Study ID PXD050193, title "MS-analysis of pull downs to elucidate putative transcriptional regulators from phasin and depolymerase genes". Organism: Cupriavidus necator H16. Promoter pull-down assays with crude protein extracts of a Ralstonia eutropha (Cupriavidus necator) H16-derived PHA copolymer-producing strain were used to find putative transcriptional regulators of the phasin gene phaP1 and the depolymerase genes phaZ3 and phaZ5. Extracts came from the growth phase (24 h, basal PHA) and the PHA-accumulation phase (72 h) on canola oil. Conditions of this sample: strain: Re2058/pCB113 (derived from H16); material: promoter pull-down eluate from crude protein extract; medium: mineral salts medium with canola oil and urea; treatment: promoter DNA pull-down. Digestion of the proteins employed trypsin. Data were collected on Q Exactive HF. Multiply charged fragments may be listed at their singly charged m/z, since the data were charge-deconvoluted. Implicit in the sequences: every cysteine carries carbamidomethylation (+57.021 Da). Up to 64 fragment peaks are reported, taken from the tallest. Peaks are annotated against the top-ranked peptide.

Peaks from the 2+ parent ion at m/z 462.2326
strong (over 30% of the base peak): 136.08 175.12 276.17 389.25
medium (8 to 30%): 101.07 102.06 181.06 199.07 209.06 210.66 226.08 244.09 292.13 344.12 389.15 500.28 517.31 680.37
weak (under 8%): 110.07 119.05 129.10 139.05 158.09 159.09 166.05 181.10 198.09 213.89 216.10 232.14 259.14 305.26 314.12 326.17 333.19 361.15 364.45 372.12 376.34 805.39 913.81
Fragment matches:
175.12  y1
276.17  y2
389.25  y3
517.31  y4
680.37  y5
244.09  b2
158.09  y1-NH3
259.14  y2-NH3
500.28  y4-NH3
226.08  b2-H2O
389.15  b3-H2O
102.06  a1
216.10  a2
292.13  YQ internal
101.07  Imm-Q
136.08  Imm-Y
Peptide call: ENYQITR
Est. probability: 99%
Modifications: none; Calculated mass: 922.4508 Da; Cleavages seen: 5 of 6; From protein: DUF3106 domain-containing protein (H16_A1032, Q0KCU7); Taxon: Cupriavidus necator; Precursor neutral mass: 922.451 Da; Residues the ladder does not order: E1-N2